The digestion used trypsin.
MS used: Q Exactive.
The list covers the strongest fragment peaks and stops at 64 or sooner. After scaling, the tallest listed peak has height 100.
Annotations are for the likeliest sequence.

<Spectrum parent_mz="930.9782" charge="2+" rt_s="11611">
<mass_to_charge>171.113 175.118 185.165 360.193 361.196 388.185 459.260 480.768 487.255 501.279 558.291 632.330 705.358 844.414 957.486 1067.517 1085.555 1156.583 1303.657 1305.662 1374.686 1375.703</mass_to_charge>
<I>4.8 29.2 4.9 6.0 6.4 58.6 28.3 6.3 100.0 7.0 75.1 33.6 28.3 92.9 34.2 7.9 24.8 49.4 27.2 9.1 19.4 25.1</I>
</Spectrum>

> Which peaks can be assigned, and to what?
ion	m/z
y1	175.118
y6	632.330
y8	844.414
y9	957.486
y10	1085.555
y11	1156.583
y12	1303.657
y13	1374.686
b3	388.185
b4	487.255
b5	558.291
b6	705.358
a3	360.193
a4	459.260
internal-VA	171.113

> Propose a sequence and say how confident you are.
(-17.03)-QYLVAFAQLPDAASLDR [near certain]

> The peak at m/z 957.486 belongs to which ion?
Ion: y9. m/z: 957.486. Corresponds to the last 9 residues (LPDAASLDR), charge 1+.

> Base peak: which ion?
The ion b4 gives the peak at m/z 487.255; it corresponds to the first 4 residues (QYLV), charge 1+.

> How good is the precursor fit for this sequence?
The error is 0.0 ppm relative to the theoretical m/z of 930.9782.

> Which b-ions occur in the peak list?
b3, b4, b5 and b6.